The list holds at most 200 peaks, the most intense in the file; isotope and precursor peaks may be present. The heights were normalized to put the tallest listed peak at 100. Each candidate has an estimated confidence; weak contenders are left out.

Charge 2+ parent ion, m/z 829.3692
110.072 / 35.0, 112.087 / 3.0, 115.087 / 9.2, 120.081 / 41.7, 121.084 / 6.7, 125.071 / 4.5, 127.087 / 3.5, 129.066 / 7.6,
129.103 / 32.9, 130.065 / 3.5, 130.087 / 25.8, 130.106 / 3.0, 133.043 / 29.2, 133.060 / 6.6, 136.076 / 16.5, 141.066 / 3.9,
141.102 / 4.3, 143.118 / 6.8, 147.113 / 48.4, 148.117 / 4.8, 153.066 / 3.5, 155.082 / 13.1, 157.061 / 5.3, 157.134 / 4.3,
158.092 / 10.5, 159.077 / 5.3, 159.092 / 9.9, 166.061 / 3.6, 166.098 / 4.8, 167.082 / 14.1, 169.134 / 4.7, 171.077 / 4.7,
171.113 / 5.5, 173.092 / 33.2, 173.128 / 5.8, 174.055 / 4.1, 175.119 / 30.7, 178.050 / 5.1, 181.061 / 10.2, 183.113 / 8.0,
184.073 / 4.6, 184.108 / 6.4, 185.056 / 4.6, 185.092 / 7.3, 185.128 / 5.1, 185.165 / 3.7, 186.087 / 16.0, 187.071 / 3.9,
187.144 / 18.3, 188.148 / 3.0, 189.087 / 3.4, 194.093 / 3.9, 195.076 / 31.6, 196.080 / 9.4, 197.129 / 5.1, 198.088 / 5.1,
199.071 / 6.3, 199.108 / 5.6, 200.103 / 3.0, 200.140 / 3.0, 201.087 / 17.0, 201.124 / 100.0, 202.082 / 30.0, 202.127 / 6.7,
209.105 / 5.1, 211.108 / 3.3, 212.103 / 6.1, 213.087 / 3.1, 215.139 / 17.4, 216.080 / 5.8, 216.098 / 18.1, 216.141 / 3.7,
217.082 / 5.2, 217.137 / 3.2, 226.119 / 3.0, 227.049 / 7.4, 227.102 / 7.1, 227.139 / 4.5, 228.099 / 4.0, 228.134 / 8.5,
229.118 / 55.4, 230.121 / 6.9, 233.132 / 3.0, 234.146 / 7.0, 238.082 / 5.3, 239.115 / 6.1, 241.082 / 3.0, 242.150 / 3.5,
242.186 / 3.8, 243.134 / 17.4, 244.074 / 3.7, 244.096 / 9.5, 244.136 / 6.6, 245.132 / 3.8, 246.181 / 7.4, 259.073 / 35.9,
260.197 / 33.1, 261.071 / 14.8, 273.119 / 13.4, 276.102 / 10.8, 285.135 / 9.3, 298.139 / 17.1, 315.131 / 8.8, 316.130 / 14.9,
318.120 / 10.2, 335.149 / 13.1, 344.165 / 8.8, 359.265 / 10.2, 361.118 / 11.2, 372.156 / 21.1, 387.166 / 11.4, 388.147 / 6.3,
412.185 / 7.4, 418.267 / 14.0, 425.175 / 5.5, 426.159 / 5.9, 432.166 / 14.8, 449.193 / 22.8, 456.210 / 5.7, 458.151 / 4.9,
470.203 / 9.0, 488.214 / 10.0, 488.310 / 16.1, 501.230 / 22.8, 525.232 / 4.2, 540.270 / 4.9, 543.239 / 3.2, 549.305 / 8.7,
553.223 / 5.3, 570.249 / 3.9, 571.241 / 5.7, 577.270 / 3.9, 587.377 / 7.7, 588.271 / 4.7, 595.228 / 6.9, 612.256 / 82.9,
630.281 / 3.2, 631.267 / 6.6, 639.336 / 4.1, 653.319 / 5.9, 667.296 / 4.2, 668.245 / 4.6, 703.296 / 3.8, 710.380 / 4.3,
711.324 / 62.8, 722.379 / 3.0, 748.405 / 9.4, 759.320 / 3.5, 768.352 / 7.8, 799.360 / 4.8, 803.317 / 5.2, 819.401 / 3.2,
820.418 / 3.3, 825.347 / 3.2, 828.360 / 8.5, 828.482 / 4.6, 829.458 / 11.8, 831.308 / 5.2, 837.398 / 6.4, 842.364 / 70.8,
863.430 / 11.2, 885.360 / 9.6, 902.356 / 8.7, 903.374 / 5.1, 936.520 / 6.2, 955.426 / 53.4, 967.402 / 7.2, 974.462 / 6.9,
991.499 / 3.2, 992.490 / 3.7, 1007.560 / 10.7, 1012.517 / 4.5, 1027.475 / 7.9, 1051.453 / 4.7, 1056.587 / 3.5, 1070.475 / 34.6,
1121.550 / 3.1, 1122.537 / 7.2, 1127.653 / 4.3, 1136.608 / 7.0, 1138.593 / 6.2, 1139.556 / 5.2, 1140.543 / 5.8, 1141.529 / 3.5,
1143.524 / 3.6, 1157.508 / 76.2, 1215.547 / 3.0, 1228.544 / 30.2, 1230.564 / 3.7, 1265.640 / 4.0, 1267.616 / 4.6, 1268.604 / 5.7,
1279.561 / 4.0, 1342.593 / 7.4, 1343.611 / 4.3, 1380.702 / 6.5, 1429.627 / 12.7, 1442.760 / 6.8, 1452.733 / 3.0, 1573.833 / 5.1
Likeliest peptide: DLSNASDLMVYNC(+57.02)R (99%)
Mods: carbamidomethylation on C13
Explained intensity: 35%
Backbone bonds with an ion: 11 of 13
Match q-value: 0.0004
Taxon: Spodoptera frugiperda
Order not shown by the fragments: D1-L2, D7-L8
Ion assignments:
175.119  y1
335.149  y2
449.193  y3
612.256  y4
711.324  y5
842.364  y6
1070.475  y8
1157.508  y9
1228.544  y10
1342.593  y11
1429.627  y12
229.118  b2
501.230  b5
158.092  y1-NH3
318.120  y2-NH3
432.166  y3-NH3
595.228  y4-NH3
211.108  b2-H2O
298.139  b3-H2O
412.185  b4-H2O
570.249  b6-H2O
571.241  b6-NH3
201.124  a2
273.119  internal SNA
388.147  internal NASD
112.087  R-NH3 immonium
133.043  C(cam) immonium
136.076  Y immonium
202.127  a2 iso1
230.121  b2 iso1

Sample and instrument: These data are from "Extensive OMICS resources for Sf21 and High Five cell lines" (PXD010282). Species in the dataset: Spodoptera frugiperda and Trichoplusia ni. The sample: strain: Sf21; material: cells; extract: tryptic peptides, high pH reversed-phase prefractionated; method: MaxQuant Andromeda peak list, HCD FTMS. Digestion: trypsin. Multiply charged fragments may be listed at their singly charged m/z, since the data were charge-deconvoluted.